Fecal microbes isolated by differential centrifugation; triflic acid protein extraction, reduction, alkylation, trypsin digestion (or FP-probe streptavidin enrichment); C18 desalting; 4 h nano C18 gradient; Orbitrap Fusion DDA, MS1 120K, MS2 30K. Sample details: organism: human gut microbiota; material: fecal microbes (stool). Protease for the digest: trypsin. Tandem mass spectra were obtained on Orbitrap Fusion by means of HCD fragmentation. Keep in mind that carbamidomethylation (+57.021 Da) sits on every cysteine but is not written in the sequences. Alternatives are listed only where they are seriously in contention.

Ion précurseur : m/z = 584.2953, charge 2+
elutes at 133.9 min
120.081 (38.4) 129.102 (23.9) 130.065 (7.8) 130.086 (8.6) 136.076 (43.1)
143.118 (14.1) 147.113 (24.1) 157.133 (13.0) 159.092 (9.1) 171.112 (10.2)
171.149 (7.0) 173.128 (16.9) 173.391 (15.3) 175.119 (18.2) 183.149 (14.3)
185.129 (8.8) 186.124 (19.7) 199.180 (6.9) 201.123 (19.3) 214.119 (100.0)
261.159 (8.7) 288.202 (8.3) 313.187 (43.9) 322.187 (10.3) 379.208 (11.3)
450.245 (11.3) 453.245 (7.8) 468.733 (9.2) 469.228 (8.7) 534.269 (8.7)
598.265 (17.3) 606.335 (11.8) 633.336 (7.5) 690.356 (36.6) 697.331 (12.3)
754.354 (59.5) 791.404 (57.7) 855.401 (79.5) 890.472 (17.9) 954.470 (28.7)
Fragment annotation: {"120.08": "F immonium", "173.13": "int VT-CO", "175.12": "y1", "186.12": "a2", "201.12": "int VT", "214.12": "b2", "313.19": "b3", "322.19": "y2", "453.25": "b5-H2O", "468.73": "y8-H2O²⁺", "534.27": "y4-CH4SO", "598.27": "y4", "633.34": "y5-CH4SO", "690.36": "y6-CH4SO", "697.33": "y5", "754.35": "y6", "791.40": "y7-CH4SO", "855.40": "y7", "890.47": "y8-CH4SO", "954.47": "y8"}
Best candidate: [Carbamyl]-AVVTGVEM[Oxidation]FR
How sure: 90%
Other candidates: none
Chemical formula: C50H82N14O16S; Monoisotopic mass: 1166.5754 Da; Precursor mass error: +0.6 ppm; Intensity explained: 70%; Bond coverage: 7 of 9; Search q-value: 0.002; Stretches of unproven order: A1-V2, E7-M8